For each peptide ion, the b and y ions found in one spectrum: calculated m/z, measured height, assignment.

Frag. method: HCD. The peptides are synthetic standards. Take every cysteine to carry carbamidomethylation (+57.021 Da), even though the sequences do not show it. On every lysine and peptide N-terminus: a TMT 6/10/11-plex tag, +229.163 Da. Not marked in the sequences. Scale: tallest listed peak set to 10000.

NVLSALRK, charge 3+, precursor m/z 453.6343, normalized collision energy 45
<peaks>
(344.2131, 10000) (b1)
(376.2757, 6001) (y1)
(402.2687, 300) (y5^2)
(443.2816, 9902) (b2)
(492.3136, 500) (b7^2)
(556.3656, 3501) (b3)
(643.3976, 3899) (b4)
(714.4348, 1600) (b5)
(803.5300, 600) (y5)
(916.6141, 500) (y6)
</peaks>

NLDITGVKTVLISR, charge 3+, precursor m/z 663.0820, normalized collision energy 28
<peaks>
(175.1190, 1600) (y1)
(262.1510, 300) (y2)
(344.2131, 600) (b1)
(457.2972, 400) (b2)
(488.3191, 400) (y4)
(523.3502, 500) (y7^2)
(572.3242, 5200) (b3)
(601.3951, 700) (y9^2)
(650.4055, 1100) (b8^2)
(651.9189, 800) (y10^2)
(685.4082, 500) (b4)
(688.4352, 400) (y6)
(700.9293, 700) (b9^2)
(708.4610, 10000) (y11^2)
(750.4635, 1400) (b10^2)
(765.9745, 700) (y12^2)
(807.0056, 1801) (b11^2)
(822.5165, 600) (y13^2)
(863.5476, 800) (b12^2)
(907.0636, 1600) (b13^2)
</peaks>

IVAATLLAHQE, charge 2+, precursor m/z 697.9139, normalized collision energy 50
<peaks>
(148.0604, 800) (y1)
(276.1190, 500) (y2)
(343.2543, 9902) (b1)
(413.1779, 500) (y3)
(442.3227, 7402) (b2)
(513.3598, 8301) (b3)
(584.3969, 9302) (b4)
(685.4446, 10000) (b5)
(798.5287, 2100) (b6)
(911.6127, 400) (b7)
</peaks>